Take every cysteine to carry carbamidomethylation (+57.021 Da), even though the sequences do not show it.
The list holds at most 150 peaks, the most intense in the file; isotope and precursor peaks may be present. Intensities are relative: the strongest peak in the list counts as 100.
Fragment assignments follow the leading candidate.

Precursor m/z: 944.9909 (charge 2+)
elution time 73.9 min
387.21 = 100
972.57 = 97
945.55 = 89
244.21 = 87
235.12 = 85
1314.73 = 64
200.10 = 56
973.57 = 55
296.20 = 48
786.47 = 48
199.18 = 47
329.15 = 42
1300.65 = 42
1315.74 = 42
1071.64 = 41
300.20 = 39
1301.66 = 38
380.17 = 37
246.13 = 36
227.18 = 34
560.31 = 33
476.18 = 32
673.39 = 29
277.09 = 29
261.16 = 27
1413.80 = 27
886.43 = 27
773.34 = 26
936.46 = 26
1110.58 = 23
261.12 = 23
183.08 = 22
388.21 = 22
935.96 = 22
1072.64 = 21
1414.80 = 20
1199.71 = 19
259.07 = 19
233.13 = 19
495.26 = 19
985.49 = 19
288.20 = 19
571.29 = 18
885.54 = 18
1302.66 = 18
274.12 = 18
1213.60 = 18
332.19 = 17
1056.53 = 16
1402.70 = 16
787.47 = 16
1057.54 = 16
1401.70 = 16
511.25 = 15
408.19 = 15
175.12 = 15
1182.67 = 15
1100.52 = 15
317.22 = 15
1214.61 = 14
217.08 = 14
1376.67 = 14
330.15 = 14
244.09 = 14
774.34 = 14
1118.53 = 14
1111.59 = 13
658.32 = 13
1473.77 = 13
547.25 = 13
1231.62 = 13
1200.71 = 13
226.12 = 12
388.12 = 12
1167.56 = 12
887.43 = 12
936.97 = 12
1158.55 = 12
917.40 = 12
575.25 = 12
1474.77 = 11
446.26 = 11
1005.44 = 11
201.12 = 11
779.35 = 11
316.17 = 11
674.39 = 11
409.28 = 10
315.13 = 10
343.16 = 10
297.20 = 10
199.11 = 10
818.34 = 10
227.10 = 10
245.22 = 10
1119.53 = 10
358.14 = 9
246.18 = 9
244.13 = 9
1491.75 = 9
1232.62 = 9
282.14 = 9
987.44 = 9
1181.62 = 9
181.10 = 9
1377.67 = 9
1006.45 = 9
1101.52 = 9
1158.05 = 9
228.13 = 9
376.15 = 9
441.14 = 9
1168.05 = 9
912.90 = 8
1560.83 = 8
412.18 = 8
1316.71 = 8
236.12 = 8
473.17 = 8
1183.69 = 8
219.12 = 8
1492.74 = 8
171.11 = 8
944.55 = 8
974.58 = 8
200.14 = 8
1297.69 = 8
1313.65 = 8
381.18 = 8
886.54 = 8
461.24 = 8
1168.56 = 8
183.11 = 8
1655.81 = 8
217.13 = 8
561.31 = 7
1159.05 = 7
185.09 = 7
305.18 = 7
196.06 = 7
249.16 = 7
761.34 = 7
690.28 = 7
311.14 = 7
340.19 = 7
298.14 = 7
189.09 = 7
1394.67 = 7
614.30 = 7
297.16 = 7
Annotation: b2-NH3 at 183.08 | b2 at 200.10 | y2 at 246.18 | b3-H2O at 311.14 | internal NEA at 315.13 | y3 at 317.22 | b3 at 329.15 | b3 M+1 at 330.15 | internal VDQ at 343.16 | internal EM[Oxidation]V-H2O at 358.14 | internal EM[Oxidation]V at 376.15 | b4-CH4SO at 412.18 | y4 at 446.26 | b4 at 476.18 | b5-CH4SO at 511.25 | a5 at 547.25 | y5 at 560.31 | y5 M+1 at 561.31 | b5 at 575.25 | y6 at 673.39 | y6 M+1 at 674.39 | b6 at 690.28 | y7 at 786.47 | y7 M+1 at 787.47 | b7 at 818.34 | y8 at 885.54 | y8 M+1 at 886.54 | b8 at 917.40 | y9 at 972.57 | y9 M+1 at 973.57 | y9 M+2 at 974.58 | y10 at 1071.64 | y10 M+1 at 1072.64 | y11-NH3 at 1182.67 | y11 at 1199.71 | y11 M+1 at 1200.71 | y12-NH3 at 1297.69 | y12 at 1314.73 | y12 M+1 at 1315.74 | y13 at 1413.80 | y13 M+1 at 1414.80 | y14 at 1560.83
Peptide call: AQEM[Oxidation]VDQVSVLLNEAVK (very strong)
Mods: oxidation on M4 | Formula: C80H137N21O29S | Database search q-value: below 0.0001 | Source protein: Calcium-regulated actin-bundling protein C-terminal domain-containing protein (EHI_010570, C4LYU4) | Location: 131-147 | Species: Entamoeba histolytica | Observed mass: 1887.967 Da

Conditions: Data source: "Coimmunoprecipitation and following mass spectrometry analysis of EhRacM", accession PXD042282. Species: Entamoeba histolytica HM-1:IMSS. The proteins underwent trypsin digestion. The spectra were recorded on Orbitrap Fusion Lumos.